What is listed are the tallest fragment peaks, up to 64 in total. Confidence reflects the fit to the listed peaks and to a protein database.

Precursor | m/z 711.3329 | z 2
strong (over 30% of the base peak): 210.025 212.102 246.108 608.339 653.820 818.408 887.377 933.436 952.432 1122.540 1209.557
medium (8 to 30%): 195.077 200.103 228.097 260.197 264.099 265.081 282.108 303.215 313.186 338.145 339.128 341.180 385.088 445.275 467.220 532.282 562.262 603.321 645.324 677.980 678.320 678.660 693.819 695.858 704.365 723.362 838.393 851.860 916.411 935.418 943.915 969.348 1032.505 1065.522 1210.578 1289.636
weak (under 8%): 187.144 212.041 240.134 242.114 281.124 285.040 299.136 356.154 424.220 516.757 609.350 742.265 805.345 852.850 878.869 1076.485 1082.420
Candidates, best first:
1. NPSGINDDYGQLK selected as M+1: 0.90
Chemical formula: C60H93N17O23
Theoretical neutral mass: 1419.6630 Da
Neutral mass: 1420.651 Da (M+1 peak)
Annotation: 260.197 -> y2 +LK | 445.275 -> y4 +GQ | 608.339 -> y5 +Y | 723.362 -> y6 +D | 838.393 -> y7 +D | 952.432 -> y8 +N | 1065.522 -> y9 +I | 1122.540 -> y10 +G | 1209.557 -> y11 +S | 653.820 -> y12++ +P | 212.102 -> b2 +NP | 299.136 -> b3 +S | 356.154 -> b4 +G | 935.418 -> y8-NH3 | 195.077 -> b2-NH3 | 281.124 -> b3-H2O | 282.108 -> b3-NH3 | 338.145 -> b4-H2O | 339.128 -> b4-NH3 | 242.114 -> internal PSG

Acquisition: Sample origin: Homo sapiens. Experimental condition: material: cell lysate tryptic digest; method: 1D RP UHPLC-MS/MS, 360 min gradient. Cleavage enzyme: trypsin. Precursor fragmentation: HCD.